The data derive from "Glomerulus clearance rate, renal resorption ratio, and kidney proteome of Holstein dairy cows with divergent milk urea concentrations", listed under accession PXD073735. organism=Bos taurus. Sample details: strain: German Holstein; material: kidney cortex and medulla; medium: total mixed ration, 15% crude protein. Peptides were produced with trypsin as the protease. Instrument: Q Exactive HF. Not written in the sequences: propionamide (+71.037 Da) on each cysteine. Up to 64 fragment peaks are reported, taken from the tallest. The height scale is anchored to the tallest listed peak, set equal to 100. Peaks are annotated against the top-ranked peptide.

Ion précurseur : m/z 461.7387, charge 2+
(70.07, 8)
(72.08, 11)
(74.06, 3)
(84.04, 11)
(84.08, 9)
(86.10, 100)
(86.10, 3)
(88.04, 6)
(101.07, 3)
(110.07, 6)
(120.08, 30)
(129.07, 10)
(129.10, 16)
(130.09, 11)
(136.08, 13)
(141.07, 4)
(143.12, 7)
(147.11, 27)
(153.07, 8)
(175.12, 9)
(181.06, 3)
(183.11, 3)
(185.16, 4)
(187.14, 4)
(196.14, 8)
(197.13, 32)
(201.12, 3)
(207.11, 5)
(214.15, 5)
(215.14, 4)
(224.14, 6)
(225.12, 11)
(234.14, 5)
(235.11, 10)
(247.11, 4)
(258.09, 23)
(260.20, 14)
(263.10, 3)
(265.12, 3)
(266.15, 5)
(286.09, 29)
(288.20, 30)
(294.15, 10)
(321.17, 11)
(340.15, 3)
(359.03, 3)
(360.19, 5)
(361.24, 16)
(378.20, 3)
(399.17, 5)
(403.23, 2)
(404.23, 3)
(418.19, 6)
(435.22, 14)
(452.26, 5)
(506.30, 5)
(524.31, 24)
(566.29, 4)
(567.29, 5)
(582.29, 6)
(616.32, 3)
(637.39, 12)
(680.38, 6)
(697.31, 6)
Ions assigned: imm(L/I) at 86.10, int(TI-H2O) at 197.13, b2 at 286.09, y1 at 147.11, y4 at 524.31, a2 at 258.09, y1-H2O at 129.10, y3 at 361.24, y2 at 260.20, imm(Y) at 136.08, y5 at 637.39, y1-NH3 at 130.09, a1 at 84.04, imm(K-NH3) at 84.08, b3 at 399.17, y4-H2O at 506.30, int(TI-CO) at 187.14, int(TI) at 215.14, int(YT-H2O) at 247.11, imm(T) at 74.06, imm(Q) at 101.07, int(YT) at 265.12
Best hit: [-17.0265]-QCIYTIK (0.99)
Calculated monoisotopic mass: 921.4630 Da; Precursor error: -0.2 ppm; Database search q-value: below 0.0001